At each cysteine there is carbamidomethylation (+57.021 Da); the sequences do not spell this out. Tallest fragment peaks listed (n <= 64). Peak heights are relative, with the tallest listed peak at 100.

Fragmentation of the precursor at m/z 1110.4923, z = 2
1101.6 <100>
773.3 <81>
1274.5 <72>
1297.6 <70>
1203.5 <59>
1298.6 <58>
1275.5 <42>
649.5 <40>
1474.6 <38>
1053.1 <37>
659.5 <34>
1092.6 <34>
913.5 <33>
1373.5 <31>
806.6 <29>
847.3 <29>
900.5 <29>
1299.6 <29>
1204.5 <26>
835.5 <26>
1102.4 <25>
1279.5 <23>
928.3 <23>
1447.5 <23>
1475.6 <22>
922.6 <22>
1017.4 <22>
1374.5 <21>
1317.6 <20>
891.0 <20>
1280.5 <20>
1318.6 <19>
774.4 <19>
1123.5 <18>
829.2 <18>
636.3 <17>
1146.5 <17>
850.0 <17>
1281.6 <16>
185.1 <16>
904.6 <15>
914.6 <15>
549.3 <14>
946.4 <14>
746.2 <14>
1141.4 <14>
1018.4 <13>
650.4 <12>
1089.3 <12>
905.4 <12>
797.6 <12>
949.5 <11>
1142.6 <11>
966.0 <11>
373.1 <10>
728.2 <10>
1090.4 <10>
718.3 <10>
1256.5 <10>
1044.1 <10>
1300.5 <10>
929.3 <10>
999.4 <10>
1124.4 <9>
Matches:
1. DSSTMSHTVAGGGSGDHSHQVR(+10)	confident, 99%
Mass error: +2.3 ppm; Organism: Homo sapiens; Order not fixed by the main ion series: T4-M5, S6-H7, G13-D16, H19-V21
Matched peaks:
1101.6 <100> prec-18^2
773.3 <81> y6
1274.5 <72> y13
1297.6 <70> ?
1203.5 <59> y12
1298.6 <58> ?
1275.5 <42> ?
649.5 <40> ?
1474.6 <38> y15
1053.1 <37> y21^2
659.5 <34> ?
1092.6 <34> ?
913.5 <33> ?
1373.5 <31> y14
806.6 <29> ?
847.3 <29> b8
900.5 <29> ?
1299.6 <29> ?
1204.5 <26> y12 iso1
835.5 <26> ?
1102.4 <25> ?
1279.5 <23> ?
928.3 <23> b9-18 or y8-17
1447.5 <23> b16
1475.6 <22> y15 iso1
922.6 <22> ?
1017.4 <22> b10
1374.5 <21> y14 iso1
1317.6 <20> ?
891.0 <20> ?
1280.5 <20> ?
1318.6 <19> ?
774.4 <19> y6 iso1
1123.5 <18> ?
829.2 <18> b8-18
636.3 <17> y5
1146.5 <17> y11
850.0 <17> y17^2
1281.6 <16> ?
185.1 <16> y1
904.6 <15> ?
914.6 <15> ?
549.3 <14> y4
946.4 <14> b9
746.2 <14> b7
1141.4 <14> ?
1018.4 <13> b10 iso1
650.4 <12> ?
1089.3 <12> y10
905.4 <12> ?
797.6 <12> ?
949.5 <11> ?
1142.6 <11> ?
966.0 <11> y19^2
373.1 <10> b4-18
728.2 <10> b7-18
1090.4 <10> y10 iso1
718.3 <10> a7
1256.5 <10> y13-18
1044.1 <10> y21-18^2
1300.5 <10> ?
929.3 <10> ?
999.4 <10> b10-18
1124.4 <9> ?

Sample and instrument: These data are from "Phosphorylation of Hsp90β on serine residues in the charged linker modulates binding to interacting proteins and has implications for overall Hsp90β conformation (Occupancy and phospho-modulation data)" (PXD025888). The material is from Homo sapiens. The measurements were made on Orbitrap Fusion. Fragment tolerance: 0.5 m/z.